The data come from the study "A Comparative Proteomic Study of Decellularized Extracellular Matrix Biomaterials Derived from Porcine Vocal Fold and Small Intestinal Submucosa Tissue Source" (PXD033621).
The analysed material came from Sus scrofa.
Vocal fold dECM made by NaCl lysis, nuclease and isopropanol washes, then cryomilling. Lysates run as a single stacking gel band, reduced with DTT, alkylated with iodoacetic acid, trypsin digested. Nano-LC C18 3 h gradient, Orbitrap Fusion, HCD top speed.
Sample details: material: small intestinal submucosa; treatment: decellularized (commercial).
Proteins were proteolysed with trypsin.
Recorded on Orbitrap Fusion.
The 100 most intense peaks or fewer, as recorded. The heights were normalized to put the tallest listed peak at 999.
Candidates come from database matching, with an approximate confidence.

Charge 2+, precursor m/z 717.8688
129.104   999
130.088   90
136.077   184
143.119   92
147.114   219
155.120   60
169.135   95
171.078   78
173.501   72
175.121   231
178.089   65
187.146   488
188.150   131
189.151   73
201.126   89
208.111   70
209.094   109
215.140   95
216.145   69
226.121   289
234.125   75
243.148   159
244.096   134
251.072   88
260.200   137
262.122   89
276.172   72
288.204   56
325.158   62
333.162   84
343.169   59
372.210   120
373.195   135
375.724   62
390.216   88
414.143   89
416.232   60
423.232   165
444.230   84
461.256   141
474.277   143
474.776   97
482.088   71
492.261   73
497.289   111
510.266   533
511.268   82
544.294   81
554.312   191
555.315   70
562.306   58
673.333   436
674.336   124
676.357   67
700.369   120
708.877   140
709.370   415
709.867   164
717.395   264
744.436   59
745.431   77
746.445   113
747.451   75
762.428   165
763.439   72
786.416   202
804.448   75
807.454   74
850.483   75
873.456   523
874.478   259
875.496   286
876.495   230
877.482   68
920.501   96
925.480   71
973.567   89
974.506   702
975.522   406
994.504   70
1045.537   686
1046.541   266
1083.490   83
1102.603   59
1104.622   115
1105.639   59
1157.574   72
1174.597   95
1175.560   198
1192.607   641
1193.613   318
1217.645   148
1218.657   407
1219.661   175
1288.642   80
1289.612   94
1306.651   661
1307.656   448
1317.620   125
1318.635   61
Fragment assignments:
147.114 → y1
260.200 → y2
423.232 → y3
510.266 → y4
673.333 → y5
786.416 → y6
873.456 → y7
974.506 → y8
1045.537 → y9
1192.607 → y10
1306.651 → y11
243.148 → b2
390.216 → b3
461.256 → b4
562.306 → b5
762.428 → b7
1175.560 → b10
1288.642 → b11
129.104 → y1-H2O
130.088 → y1-NH3
1174.597 → y10-H2O
226.121 → b2-NH3
372.210 → b3-H2O
373.195 → b3-NH3
444.230 → b4-NH3
544.294 → b5-H2O
994.504 → b9-H2O
708.877 → parent-H2O++
709.370 → parent-NH3++
201.126 → int SL
234.125 → int NF-CO
251.072 → int SM(+31.99)
262.122 → int NF
333.162 → int NFA
136.077 → Imm-Y
511.268 → y4 isotope
674.336 → y5 isotope
709.867 → parent-NH3++ isotope
1046.541 → y9 isotope
1193.613 → y10 isotope
1307.656 → y11 isotope
Shortlist:
* KNFATSLYSM(+31.99)IK (prob. 90%)
PTMs: dioxidation on M10; Calculated mass: 1433.7225 Da; Mass error: +0.4 ppm; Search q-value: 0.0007; Precursor neutral mass: 1433.723 Da; Residues the ladder does not order: none